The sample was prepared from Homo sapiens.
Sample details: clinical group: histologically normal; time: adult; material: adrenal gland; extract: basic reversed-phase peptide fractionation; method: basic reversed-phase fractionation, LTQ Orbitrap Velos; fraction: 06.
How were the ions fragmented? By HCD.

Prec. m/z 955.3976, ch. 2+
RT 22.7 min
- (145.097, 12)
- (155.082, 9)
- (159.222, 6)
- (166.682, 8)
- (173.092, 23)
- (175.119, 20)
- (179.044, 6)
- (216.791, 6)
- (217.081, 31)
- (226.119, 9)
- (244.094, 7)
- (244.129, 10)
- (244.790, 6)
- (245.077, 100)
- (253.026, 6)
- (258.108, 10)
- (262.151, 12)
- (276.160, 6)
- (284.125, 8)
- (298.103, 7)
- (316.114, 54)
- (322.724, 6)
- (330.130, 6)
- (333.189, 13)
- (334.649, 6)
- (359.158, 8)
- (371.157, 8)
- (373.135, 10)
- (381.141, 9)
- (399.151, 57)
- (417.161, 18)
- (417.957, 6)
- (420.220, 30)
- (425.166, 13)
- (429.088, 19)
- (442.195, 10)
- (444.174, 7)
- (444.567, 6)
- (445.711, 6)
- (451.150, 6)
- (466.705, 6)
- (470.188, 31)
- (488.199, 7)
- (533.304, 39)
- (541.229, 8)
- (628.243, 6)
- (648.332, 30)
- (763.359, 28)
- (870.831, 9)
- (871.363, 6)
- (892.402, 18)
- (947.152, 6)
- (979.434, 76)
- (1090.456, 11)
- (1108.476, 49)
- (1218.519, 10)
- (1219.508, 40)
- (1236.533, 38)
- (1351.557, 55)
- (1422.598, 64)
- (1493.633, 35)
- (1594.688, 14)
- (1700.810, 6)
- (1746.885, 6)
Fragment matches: b2 at 245.077, y9 at 979.434, y13 at 1422.598, b4-H2O at 399.151, y12 at 1351.557, b3 at 316.114, y10 at 1108.476, y11-NH3 at 1219.508, y5 at 533.304, y11 at 1236.533, y14 at 1493.633, b5-H2O at 470.188, a2 at 217.081, y4 at 420.220, y6 at 648.332, y7 at 763.359, internal AT at 173.092, y1 at 175.119, y8 at 892.402, b4 at 417.161, y15 at 1594.688, y3 at 333.189, internal AT-CO at 145.097, y2 at 262.151, y10-H2O at 1090.456, internal QE at 258.108, internal ATA at 244.129, y11-H2O at 1218.519, internal DQE at 373.135, internal ATA-H2O at 226.119, internal AT-H2O at 155.082, internal TAAD at 359.158, b6-H2O at 541.229, b3-H2O at 298.103, b5 at 488.199, internal DQ at 244.094, internal ADQE at 444.174
Candidates, best first:
1) DEATAADQESEDDLSASR 0.99
Mods: none
Formula: C73H116N22O38
Intensity explained: 84%
Bonds covered: 16 of 17
Protein match: FERM, ARHGEF and pleckstrin domain-containing protein 1 (FARP1, Q9Y4F1)
Species: Homo sapiens
Observed mass: 1908.781 Da
Order taken from the database: D1-E2